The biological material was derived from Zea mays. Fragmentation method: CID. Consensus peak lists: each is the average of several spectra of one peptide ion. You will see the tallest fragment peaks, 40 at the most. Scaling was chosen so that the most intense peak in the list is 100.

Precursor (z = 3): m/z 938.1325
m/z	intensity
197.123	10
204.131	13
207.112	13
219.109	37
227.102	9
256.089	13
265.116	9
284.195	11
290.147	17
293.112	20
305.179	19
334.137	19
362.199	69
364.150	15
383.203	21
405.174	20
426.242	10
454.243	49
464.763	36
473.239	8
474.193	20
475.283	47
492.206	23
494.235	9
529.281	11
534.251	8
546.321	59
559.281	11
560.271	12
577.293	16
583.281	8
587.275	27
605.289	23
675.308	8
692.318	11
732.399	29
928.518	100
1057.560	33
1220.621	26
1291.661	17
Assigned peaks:
| m/z | ion |
|---|---|
| 204.131 | y2 +GK |
| 305.179 | y3 +T |
| 362.199 | y4 +G |
| 475.283 | y5 +I |
| 546.321 | y6 +A |
| 219.109 | b2 +AF |
| 290.147 | b3 +A |
| 405.174 | b4 +D |
| 492.206 | b5 +S |
| 605.289 | b6 +I |
| 692.318 | b7 +S |
| 474.193 | b5-H2O |
| 587.275 | b6-H2O |
| 577.293 | a6 |
| 197.123 | int. PV |
| 227.102 | int. EP |
| 265.116 | int. YE-CO |
| 284.195 | int. VIA |
| 293.112 | int. YE |
| 334.137 | int. FAD |
| 364.150 | int. AYE |
Match: AFADSISNW(ox)ADVVIAYEPVW(ox)AIGTGK [85%]; alternatively something unlisted [15%]
Chemical formula: C130H190N30O40
Backbone bonds with an ion: 11 of 25
Stretches of unproven order: A1-F2, N8-W20, G25-K26